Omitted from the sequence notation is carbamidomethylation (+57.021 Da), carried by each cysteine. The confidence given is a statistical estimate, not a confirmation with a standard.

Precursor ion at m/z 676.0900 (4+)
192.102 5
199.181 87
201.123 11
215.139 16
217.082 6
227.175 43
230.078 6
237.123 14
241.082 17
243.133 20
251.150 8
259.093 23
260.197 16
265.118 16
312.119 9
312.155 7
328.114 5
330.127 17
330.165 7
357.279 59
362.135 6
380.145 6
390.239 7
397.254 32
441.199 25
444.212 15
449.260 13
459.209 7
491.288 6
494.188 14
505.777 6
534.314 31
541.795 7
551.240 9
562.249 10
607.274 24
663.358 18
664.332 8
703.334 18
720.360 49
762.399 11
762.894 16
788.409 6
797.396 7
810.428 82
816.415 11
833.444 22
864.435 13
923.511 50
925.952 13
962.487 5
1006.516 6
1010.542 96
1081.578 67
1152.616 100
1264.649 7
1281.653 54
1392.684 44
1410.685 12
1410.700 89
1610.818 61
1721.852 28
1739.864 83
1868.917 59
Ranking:
1. LIYTDNLEESLEEAASLFEHHIK	secure, 99%
PTMs: none
Elemental formula: C121H185N29O41
Monoisotopic mass: 2700.3283 Da
Mass error: +1.0 ppm
Backbone bonds with an ion: 19 of 22
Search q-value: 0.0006
Measured neutral mass: 2700.331 Da
Ions assigned:
  1152.616 y10
  1010.542 y8
  1410.700 y12
  199.181 a2
  1739.864 y15
  810.428 y6
  1081.578 y9
  1610.818 y14
  1868.917 y16
  1281.653 y11
  923.511 y7
  720.360 b6
  1392.684 y12-H2O
  227.175 b2
  397.254 y3
  534.314 y4
  1721.852 y15-H2O
  259.093 int(EE)
  833.444 b7
  243.133 int(LE)
  703.334 b6-NH3
  663.358 y5
  241.082 int(EE-H2O)
  762.894 y13++ isotope
  215.139 int(LE-CO)
  265.118 int(YT)
  260.197 y2
  444.212 int(TDNL)
  237.123 int(YT-CO)
  494.188 int(YTDN)
  925.952 y16-H2O++
  201.123 int(SL)
  762.399 y13++
  816.415 b7-NH3
  551.240 int(FEHH)
  251.150 int(HI)
  390.239 b3
  459.209 int(LEES)
  312.155 int(ESL-H2O)
  797.396 y14-NH3++
  330.165 int(ESL)
  217.082 int(TD)
  230.078 int(DN)
  491.288 b4
  505.777 y8++
  362.135 int(YTD-H2O)
  380.145 int(YTD)
  962.487 b8

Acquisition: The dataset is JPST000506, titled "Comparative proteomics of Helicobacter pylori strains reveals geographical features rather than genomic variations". Proteolysis: trypsin.